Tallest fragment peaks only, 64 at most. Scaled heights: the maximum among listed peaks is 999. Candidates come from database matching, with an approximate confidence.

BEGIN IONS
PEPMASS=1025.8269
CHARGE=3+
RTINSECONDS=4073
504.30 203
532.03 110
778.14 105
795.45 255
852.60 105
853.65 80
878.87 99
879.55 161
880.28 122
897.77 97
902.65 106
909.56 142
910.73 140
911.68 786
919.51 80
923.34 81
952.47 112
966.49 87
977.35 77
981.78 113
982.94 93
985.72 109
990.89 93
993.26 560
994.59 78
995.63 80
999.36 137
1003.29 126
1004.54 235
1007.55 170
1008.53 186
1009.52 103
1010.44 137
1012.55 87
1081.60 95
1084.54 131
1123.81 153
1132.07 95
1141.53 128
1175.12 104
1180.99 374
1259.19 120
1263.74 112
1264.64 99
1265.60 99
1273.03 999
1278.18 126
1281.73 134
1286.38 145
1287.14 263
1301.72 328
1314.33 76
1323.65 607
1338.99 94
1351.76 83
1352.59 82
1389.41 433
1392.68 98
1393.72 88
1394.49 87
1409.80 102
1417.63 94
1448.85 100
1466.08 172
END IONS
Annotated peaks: 504.30: y4; 795.45: y7 +PGH; 909.56: y8 +N; 1123.81: y10 +VD; 1281.73: y12 +TG; 1409.80: y13 +Q; 1273.03: y23^2; 1007.55: y9-NH3; 1314.33: y24-H2O^2; 919.51: b8-NH3; 1263.74: y12-H2O or y23-H2O^2
Ranked matches:
- (+57.02)-NKMTPSGYTLDQC(+57.02)IQTGVDNPGHPFIK (15%)
- NK(+57.02)MTPSGYTLDQC(+57.02)IQTGVDNPGHPFIK (15%)
- NKM(+57.02)TPSGYTLDQC(+57.02)IQTGVDNPGHPFIK (5%)
Positional isomers that this scan does not fully resolve.
Neutral mass: 3074.459 Da

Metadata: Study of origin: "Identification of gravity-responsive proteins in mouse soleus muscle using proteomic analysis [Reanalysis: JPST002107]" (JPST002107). Derived from Mus musculus. Proteins were subjected to digestion with trypsin. Instrument: LTQ Orbitrap Elite; fragmentation: CID. The fragment scans are low resolution (about ±0.5 m/z).